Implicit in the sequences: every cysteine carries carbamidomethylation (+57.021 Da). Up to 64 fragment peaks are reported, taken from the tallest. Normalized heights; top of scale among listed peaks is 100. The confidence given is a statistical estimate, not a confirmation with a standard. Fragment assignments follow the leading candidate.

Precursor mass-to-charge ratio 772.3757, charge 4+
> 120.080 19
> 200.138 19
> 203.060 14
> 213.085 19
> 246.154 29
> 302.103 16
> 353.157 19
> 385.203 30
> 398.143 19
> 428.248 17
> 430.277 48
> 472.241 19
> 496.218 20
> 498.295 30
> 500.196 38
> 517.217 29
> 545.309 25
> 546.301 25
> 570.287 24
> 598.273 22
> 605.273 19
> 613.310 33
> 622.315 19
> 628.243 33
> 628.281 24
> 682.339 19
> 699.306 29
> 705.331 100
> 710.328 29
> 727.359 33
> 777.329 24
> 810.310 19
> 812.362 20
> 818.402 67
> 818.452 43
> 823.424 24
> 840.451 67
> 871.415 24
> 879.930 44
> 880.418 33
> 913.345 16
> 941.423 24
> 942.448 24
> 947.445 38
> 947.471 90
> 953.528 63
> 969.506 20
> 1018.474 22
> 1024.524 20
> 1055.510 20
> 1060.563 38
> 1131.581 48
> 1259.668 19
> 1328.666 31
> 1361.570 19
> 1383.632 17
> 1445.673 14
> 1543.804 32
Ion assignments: y2 (246.154), b4 (385.203), y4 (430.277), b5 (498.295), int PDTGE (500.196), y5 (545.309), b6 (613.310), y6 (705.331), b7-NH3 (710.328), b7 (727.359), b8-NH3 (823.424), b8 (840.451), y16-NH3++ (871.415), y16++ (879.930), y8 (947.471), b9 (953.528), y9 (1060.563), y10 (1131.581), b12 (1328.666)
Putative IDs: {"LGVDIDNLLCSQPDTGEQALEICDALAR": 0.99}
Modifications: only the fixed ones
Chemical formula: C128H212N36O48S2
Calculated monoisotopic mass: 3085.4696 Da
Precursor error: +1.3 ppm
Intensity explained: 47%
Bonds covered: 14 of 27
Protein: Protein RecA (recA, P0A7G8)
Position in protein: 108-135
Organism: Escherichia coli
Neutral mass: 3085.474 Da

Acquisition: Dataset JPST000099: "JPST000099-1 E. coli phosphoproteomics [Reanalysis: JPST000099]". Organism(s): Escherichia coli. The sample was digested using trypsin. Instrument: TripleTOF 5600.